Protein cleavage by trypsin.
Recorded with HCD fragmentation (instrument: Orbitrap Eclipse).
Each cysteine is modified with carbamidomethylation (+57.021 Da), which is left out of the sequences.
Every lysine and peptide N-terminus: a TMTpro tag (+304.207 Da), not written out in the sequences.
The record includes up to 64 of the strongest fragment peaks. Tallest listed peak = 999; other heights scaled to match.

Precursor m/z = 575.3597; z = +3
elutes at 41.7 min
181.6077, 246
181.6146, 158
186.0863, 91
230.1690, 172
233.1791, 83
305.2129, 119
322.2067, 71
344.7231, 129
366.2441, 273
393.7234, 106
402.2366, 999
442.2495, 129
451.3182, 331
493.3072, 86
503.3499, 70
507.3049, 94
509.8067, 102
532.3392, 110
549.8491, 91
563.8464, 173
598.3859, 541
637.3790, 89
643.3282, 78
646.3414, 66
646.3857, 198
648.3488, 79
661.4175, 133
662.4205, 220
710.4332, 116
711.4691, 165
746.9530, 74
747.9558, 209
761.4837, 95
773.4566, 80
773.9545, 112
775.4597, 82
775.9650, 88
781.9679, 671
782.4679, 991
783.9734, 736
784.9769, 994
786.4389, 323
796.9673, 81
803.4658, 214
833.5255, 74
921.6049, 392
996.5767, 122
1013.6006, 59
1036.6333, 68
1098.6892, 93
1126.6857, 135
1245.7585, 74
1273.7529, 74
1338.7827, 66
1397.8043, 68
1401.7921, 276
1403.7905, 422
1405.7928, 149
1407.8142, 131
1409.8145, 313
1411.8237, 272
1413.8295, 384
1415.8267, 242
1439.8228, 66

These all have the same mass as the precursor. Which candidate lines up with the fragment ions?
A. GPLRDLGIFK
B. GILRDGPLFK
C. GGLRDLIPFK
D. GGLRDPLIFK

Selected: D, GGLRDPLIFK.

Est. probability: 99%
Assigned peaks:
402.24  b5^2+
598.39  y2
921.60  y5
451.32  y1
786.44  b5-NH3
803.47  b5
563.85  b8^2+
711.47  y3
1126.69  b8
344.72  b4^2+
442.25  b6-NH3^2+
996.58  b7-NH3
305.21  whole tag
532.34  b3
393.72  b5-NH3^2+
507.30  b7^2+
1098.69  a8
637.38  b9^2+
1245.76  a9
1273.75  b9
1036.63  y6
1013.60  b7